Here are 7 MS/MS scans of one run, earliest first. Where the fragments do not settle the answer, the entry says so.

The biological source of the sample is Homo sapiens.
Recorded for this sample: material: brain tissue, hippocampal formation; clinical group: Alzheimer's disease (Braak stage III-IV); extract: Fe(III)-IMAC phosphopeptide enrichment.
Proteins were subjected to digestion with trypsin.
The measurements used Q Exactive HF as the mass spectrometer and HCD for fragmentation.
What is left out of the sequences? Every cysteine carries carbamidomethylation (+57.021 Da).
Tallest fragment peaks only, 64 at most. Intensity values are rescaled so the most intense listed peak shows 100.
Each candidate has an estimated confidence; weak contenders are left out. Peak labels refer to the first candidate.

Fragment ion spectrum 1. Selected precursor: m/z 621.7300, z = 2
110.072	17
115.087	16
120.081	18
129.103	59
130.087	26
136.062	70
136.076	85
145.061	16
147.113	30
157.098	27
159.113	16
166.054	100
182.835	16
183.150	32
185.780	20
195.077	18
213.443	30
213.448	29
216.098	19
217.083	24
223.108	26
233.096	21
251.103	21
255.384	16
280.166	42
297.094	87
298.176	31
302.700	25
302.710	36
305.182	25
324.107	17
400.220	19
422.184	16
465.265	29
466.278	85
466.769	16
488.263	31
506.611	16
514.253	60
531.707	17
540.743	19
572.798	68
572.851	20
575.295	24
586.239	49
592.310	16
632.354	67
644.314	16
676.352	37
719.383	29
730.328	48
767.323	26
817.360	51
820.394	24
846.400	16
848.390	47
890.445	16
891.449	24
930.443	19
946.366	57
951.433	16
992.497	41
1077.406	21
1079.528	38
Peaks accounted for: y1 = 166.05; y2 = 297.09; b2 = 324.11; b4 = 586.24; b8 = 946.37; b9 = 1077.41; y2-CH4SO = 233.10; b4-H3PO4 = 488.26; b5-H3PO4 = 575.30; b8-H3PO4 = 848.39; immonium Y = 136.08
Candidate: RS[Phospho]YVSSGEMM[Oxidation]
Estimated probability: 0.95
Also possible: none
Calculated mass: 1241.4458 Da; Share of listed intensity explained: 26%; Cleavages seen: 4 of 9; Precursor neutral mass: 1241.445 Da; Residues the ladder does not order: R1-S2, Y3-V4, S5-E8

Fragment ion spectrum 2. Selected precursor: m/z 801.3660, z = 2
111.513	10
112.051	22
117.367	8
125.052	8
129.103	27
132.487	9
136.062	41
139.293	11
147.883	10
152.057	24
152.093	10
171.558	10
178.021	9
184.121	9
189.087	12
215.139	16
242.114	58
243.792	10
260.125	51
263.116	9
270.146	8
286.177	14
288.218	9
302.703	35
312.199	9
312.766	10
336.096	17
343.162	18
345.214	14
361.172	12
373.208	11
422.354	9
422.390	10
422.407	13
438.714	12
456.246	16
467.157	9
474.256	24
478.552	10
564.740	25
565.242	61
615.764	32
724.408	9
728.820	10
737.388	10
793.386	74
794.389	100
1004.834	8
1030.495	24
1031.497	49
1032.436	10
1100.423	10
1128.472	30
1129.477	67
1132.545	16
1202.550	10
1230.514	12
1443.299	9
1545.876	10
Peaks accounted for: y7 = 793.39; y10 = 1128.47; y10++ = 564.74; b2 = 189.09; b3 = 260.13; b4 = 373.21; b5 = 474.26; y8-H3PO4++ = 438.71; y10-H3PO4 = 1030.50; b3-H2O = 242.11; b5-H2O = 456.25; a4 = 345.21; internal-TAI = 286.18; internal-PGT[Phospho] = 336.10
Candidate: STAITPGT[Phospho]PPSYSSR
Estimated probability: 0.90
Also possible: none
Calculated mass: 1600.7134 Da; Share of listed intensity explained: 32%; Cleavages seen: 5 of 14; Precursor neutral mass: 1600.717 Da; Residues the ladder does not order: S1-T2, P6-T8, P9-R15

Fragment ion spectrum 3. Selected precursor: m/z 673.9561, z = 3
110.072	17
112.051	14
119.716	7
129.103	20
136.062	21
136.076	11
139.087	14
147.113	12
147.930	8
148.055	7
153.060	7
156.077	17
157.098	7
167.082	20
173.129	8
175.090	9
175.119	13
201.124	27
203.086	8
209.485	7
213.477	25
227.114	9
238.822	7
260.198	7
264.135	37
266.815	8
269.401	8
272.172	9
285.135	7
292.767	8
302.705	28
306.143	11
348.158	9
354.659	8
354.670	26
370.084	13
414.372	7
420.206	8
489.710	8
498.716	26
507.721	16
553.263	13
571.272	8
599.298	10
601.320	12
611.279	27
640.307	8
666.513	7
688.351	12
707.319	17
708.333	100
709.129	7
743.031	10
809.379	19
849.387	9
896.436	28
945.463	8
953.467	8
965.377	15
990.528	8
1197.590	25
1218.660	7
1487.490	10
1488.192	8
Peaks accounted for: y1 = 156.08; y2 = 227.11; y6 = 611.28; y6++ = 306.14; y7 = 708.33; y7++ = 354.67; y8 = 809.38; b2 = 285.14; b8 = 965.38; b9-H3PO4++ = 507.72; internal-M[Oxidation]VT = 348.16; internal-PPSAEA = 553.26; immonium H = 110.07
Candidate: FHDTSS[Phospho]PLM[Oxidation]VTPPSAEAH
Estimated probability: 0.65
Also possible: FHDTS[Phospho]SPLM[Oxidation]VTPPSAEAH - 0.15; FHDT[Phospho]SSPLM[Oxidation]VTPPSAEAH - 0.05
Precursor neutral mass: 2018.846 Da

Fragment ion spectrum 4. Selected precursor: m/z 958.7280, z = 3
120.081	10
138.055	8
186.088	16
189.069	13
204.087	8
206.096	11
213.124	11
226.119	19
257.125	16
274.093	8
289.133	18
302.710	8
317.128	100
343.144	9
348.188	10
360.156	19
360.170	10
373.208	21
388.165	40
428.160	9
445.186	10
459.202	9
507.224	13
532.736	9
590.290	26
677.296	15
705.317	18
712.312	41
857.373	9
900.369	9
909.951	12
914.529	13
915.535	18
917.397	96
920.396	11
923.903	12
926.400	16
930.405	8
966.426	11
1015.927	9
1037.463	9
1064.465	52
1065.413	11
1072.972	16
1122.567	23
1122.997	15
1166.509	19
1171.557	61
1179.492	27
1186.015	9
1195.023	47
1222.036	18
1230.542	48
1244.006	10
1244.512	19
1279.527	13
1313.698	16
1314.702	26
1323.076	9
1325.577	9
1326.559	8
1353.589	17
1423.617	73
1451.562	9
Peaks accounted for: y3 = 348.19; y5 = 590.29; y6 = 705.32; y8 = 917.40; y8++ = 459.20; y9 = 1064.47; y9++ = 532.74; y10 = 1179.49; y11 = 1326.56; y12 = 1423.62; y12++ = 712.31; y16++ = 923.90; y22++ = 1244.01; y23++ = 1279.53; b2 = 189.07; b3 = 317.13; b4 = 388.17; b5 = 445.19; b14 = 1451.56; y8-NH3 = 900.37; y18-H3PO4++ = 1015.93; y20-H3PO4++ = 1123.00; y21-H3PO4++ = 1166.51; y22-H3PO4++ = 1195.02; y23-H3PO4++ = 1230.54; y25-H3PO4++ = 1323.08; b5-NH3 = 428.16; b10-H3PO4 = 930.41; b14-H3PO4 = 1353.59; b14-H3PO4++ = 677.30; a3 = 289.13; a4 = 360.17; internal-GQ = 186.09; internal-QP = 226.12; internal-GQA = 257.13; internal-PFD = 360.16; internal-PFDF = 507.22; immonium F = 120.08; y22++ isotope = 1244.51
Candidate: MGQAGSTIS[Phospho]N[Deamidated]SHAQPFDFPDDNQNSK
Estimated probability: 0.85
Also possible: none
Calculated mass: 2873.1600 Da; Share of listed intensity explained: 71%; Cleavages seen: 13 of 25; Precursor neutral mass: 2873.162 Da; Residues the ladder does not order: M1-G2, S6-N10, S11-Q14, P19-D20, N22-Q23, N24-K26

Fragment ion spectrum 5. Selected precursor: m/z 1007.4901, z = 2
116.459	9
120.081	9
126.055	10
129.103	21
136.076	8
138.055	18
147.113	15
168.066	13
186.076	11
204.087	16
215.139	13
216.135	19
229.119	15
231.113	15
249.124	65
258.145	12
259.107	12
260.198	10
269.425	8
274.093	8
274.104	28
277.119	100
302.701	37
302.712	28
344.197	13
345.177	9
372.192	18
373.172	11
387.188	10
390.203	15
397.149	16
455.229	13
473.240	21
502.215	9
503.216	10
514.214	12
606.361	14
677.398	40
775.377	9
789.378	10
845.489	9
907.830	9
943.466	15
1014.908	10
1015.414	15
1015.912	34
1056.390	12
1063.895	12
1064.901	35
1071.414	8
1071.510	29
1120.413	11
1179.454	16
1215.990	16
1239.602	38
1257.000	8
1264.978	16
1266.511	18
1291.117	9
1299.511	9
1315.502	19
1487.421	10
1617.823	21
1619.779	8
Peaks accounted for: y7 = 789.38; y10 = 1071.51; y12 = 1239.60; y16 = 1617.82; b2 = 216.14; b3 = 397.15; b7 = 775.38; b9 = 943.47; b16 = 1619.78; y2-NH3 = 277.12; b6-H3PO4 = 606.36; b7-H3PO4 = 677.40; b9-H3PO4 = 845.49; immonium F = 120.08
Candidate: SKT[Phospho]PPLAPAPQGPPEATQF
Estimated probability: 0.65
Also possible: S[Phospho]KTPPLAPAPQGPPEATQF - 0.25
Precursor neutral mass: 2012.966 Da

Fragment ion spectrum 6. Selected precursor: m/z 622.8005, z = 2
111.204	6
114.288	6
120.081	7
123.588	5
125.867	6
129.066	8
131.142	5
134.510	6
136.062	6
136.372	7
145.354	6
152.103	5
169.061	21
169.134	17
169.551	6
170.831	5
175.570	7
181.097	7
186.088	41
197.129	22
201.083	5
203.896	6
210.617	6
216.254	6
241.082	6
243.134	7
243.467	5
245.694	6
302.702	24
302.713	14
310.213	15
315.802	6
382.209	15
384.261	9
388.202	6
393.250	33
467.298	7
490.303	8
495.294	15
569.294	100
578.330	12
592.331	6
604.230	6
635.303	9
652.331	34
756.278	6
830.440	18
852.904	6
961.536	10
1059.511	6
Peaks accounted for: y5 = 569.29; y9 = 1059.51; b2 = 186.09; b4 = 382.21; b5 = 495.29; y2-NH3 = 243.13; y6-H3PO4 = 652.33; y9-H3PO4 = 961.54; b2-NH3 = 169.06; b6-H3PO4 = 578.33; a5 = 467.30; internal-PV-CO = 169.13; internal-PV = 197.13; internal-PVL = 310.21
Candidate: GQPVLT[Phospho]PPDQL
Estimated probability: 0.75
Also possible: none
Precursor neutral mass: 1243.586 Da

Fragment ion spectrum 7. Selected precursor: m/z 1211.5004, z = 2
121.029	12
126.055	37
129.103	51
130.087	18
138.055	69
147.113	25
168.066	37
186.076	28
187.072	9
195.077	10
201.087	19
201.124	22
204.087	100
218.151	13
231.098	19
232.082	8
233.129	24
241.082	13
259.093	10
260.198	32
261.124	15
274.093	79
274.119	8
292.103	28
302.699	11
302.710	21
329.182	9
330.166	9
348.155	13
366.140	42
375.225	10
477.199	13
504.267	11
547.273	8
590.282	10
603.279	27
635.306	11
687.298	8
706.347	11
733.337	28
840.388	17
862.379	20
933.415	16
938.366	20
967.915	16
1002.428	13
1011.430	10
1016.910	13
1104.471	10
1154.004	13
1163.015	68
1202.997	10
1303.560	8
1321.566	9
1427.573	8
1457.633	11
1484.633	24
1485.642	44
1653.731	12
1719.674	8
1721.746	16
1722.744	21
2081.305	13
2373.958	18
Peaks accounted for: y5 = 603.28; y8 = 938.37; b2 = 261.12; b3 = 348.16; b4 = 477.20; b5 = 590.28; b11 = 1321.57; b12 = 1484.63; y8-H3PO4 = 840.39; y13-H3PO4 = 1457.63; b6-NH3 = 687.30; b11-H2O = 1303.56; b15-H3PO4 = 1721.75; a2 = 233.13; precursor-NH3++ = 1203.00; b15-H3PO4 isotope = 1722.74
Candidate: PYSELNYETSHYPAS[Phospho]PDSWV
Estimated probability: 0.90
Also possible: none
Calculated mass: 2420.9838 Da; Share of listed intensity explained: 18%; Cleavages seen: 7 of 19; Precursor neutral mass: 2420.986 Da; Residues the ladder does not order: P1-Y2, N6-H11, P13-S15, P16-V20